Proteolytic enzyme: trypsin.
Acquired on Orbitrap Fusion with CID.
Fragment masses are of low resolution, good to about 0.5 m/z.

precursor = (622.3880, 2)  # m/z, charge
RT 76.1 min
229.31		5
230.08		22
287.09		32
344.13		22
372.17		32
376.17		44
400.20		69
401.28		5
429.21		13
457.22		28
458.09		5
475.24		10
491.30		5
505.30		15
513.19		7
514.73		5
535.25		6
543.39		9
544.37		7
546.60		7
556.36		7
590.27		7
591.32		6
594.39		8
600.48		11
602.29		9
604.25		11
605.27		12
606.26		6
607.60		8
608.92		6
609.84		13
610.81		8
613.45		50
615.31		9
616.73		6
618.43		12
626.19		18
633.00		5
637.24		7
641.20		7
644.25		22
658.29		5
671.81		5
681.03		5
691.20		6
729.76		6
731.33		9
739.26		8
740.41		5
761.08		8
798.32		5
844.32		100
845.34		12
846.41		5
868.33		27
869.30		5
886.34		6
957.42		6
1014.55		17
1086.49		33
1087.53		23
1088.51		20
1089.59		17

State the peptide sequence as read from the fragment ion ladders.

The neutral mass of the precursor (m/z 622.3880, 2+) is 1242.761 Da.

y ions: C-terminus first, starting mass water plus a proton (19.018):
y1 376.17: +357.15 = K(+229.16)
y2 505.30: +129.13 = E
y3 618.43: +113.13 = L/I
y5 844.32: +225.89 = tentatively E + P, or L/I + L/I, order unknown
y6 957.42: +113.10 = L/I
MH+ exceeds the last y ion by 286.35, corresponding to G with the terminal +229.16

Stepping through the b ions from the N-terminus, beginning from a proton (1.007):
b1 287.09: +286.08 = G with the terminal +229.16
b2 400.20: +113.11 = L/I
b4 626.19: +225.99 = tentatively E + P, or L/I + L/I, order unknown
b5 739.26: +113.07 = L/I
b6 868.33: +129.07 = E
Remainder from the last b ion to MH+ minus water: 357.43 = K(+229.16)

Sequence with mass gaps: [TMT6plex]-GL[gap 225.99]LEK[TMT6plex]. L is written for L/I.

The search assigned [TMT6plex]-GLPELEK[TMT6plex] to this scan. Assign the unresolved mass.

225.99 = PE (calculated 226.095)
Peptide mass: 1242.759 Da (calculated).

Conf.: 0.95
Matched peaks: 844.32 is y(5); 400.20 is b(2); 613.45 is precursor-H2O^2; 376.17 is y(1); 287.09 is b(1); 372.17 is a(2); 868.33 is b(6); 626.19 is b(4); 505.30 is y(2); 845.34 is y(5) M+1; 618.43 is y(3); 739.26 is b(5); 957.42 is y(6); 869.30 is b(6) M+1; 401.28 is b(2) M+1